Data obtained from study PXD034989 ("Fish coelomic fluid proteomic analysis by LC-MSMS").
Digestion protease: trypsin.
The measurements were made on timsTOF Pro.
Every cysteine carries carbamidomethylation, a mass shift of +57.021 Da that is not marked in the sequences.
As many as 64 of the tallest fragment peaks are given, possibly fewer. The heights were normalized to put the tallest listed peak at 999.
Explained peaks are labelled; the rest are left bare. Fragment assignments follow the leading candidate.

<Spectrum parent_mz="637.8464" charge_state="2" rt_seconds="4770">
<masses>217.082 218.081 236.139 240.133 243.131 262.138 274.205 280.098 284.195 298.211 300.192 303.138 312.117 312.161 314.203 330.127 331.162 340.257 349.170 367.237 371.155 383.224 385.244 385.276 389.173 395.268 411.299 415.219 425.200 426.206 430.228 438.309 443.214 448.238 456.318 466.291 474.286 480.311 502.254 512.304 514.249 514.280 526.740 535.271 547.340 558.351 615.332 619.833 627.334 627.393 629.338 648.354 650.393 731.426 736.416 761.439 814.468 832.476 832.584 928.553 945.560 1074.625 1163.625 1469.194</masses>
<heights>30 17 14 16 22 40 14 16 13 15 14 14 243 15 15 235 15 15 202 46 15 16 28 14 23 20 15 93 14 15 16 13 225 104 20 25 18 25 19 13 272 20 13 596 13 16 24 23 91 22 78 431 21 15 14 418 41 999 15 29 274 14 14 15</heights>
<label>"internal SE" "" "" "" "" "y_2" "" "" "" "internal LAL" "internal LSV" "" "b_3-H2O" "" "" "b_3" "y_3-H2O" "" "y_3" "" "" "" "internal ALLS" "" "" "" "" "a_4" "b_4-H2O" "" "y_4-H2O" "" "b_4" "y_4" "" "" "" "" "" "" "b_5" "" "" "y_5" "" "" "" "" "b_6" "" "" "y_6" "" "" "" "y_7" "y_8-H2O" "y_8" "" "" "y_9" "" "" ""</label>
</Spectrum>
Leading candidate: (ac)-ASELALLSVSDK (50%); or (ac)-ASEIALLSVSDK (50%)
Mass alone cannot separate the I and L versions.
Observed mass: 1273.678 Da